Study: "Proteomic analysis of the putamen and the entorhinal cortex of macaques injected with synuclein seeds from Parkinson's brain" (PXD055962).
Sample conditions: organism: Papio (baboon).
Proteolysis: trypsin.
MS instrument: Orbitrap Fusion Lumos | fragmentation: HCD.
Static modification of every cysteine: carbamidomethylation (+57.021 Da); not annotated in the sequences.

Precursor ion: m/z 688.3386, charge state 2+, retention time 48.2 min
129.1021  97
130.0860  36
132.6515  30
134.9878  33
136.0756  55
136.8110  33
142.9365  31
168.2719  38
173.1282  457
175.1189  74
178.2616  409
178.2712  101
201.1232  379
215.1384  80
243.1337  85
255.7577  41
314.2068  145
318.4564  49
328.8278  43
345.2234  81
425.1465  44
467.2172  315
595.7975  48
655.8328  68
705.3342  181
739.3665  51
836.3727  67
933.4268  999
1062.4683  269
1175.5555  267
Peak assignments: no assignments
Proposed peptide: unassigned
Neutral mass: 1374.663 Da